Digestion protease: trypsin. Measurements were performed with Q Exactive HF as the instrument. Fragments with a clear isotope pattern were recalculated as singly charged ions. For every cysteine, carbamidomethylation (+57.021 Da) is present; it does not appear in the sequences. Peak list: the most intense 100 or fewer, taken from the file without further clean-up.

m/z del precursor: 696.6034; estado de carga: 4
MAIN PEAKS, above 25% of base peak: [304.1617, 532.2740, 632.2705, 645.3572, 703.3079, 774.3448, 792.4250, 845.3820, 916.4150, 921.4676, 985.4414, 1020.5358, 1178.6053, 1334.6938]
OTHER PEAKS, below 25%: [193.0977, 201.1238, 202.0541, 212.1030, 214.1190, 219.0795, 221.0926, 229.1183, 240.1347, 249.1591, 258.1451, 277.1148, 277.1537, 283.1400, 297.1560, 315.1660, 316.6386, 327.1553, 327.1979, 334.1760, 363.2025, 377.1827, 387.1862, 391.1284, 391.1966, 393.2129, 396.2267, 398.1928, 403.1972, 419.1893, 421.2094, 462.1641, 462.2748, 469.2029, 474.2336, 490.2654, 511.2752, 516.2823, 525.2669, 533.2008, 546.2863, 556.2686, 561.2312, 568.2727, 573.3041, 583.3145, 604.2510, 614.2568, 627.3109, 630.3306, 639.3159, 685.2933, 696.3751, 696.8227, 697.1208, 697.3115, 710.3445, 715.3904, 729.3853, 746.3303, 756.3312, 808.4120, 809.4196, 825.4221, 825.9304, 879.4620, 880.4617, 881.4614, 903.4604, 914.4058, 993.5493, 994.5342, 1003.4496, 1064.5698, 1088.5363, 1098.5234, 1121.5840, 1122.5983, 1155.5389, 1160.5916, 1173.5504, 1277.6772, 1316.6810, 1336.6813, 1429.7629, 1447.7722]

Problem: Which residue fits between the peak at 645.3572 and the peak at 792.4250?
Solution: The separation is 147.0678, consistent with phenylalanine (F) at residue mass 147.0684.

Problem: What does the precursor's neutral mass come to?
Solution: With 1.00728 as the proton mass, (m/z − 1.00728) × 4 = 2782.384 Da.

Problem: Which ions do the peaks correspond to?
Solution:
  304.1617 y2
  419.1893 y3
  532.2740 y4
  645.3572 y5
  792.4250 y6
  921.4676 y7
  1020.5358 y8
  1121.5840 y9
  1178.6053 y10
  1277.6772 y11
  1334.6938 y12
  1447.7722 y13
  219.0795 b2
  391.1284 b4
  462.1641 b5
  533.2008 b6
  632.2705 b7
  703.3079 b8
  774.3448 b9
  845.3820 b10
  916.4150 b11
  1003.4496 b12
  1173.5504 b14
  903.4604 y7-H2O
  1160.5916 y10-H2O
  630.3306 y11-H2O^2+
  1316.6810 y12-H2O
  1429.7629 y13-H2O
  715.3904 y13-H2O^2+
  825.4221 y15-H2O^2+
  212.1030 b3-CH4SO
  469.2029 b6-CH4SO
  568.2727 b7-CH4SO
  614.2568 b7-H2O
  685.2933 b8-H2O
  710.3445 b9-CH4SO
  756.3312 b9-H2O
  985.4414 b12-H2O
  1098.5234 b13-H2O
  1155.5389 b14-H2O
  193.0977 internal GY-CO
  201.1238 internal SI
  214.1190 internal AAA
  221.0926 internal GY
  229.1183 internal VE
  240.1347 internal SIG-H2O
  249.1591 internal YI-CO
  258.1451 internal SIG
  277.1537 internal YI
  315.1660 internal GVGT
  334.1760 internal IGY
  387.1862 internal GTVE
  391.1966 internal GYIG
  421.2094 internal SIGY
  825.9304 y15-H2O^2+ 13C

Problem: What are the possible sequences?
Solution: {"AM[Oxidation]GDAAVAAAASIGYIGVGTVEFLLDER": "near certain"}